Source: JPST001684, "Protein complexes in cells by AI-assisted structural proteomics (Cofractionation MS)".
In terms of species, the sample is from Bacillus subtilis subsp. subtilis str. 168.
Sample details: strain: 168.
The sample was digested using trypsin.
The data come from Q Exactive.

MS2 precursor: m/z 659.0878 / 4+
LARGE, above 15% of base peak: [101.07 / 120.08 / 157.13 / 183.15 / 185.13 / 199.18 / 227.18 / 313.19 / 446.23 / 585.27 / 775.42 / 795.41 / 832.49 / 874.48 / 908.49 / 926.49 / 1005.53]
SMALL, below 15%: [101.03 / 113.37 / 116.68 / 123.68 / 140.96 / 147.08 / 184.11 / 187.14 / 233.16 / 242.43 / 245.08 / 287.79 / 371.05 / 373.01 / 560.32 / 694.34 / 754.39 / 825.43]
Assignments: [(560.32, "y6"), (754.39, "y8"), (825.43, "y9"), (926.49, "y10"), (585.27, "b6"), (795.41, "b8"), (908.49, "b9")]
Candidate: ARGDANPILLIDEDDVTAGHAASVGR (confidence 0.90)
Elemental formula: C110H181N35O40
Precursor error: +0.6 ppm
Explained intensity: 30%
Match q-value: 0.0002
Source protein: Iron-sulfur cluster assembly protein SufD (sufD, O32165)
Protein's organism: Bacillus subtilis
Neutral mass: 2632.322 Da
Order not shown by the fragments: A1-N6, P7-I8, L10-V16, G19-H20, A21-R26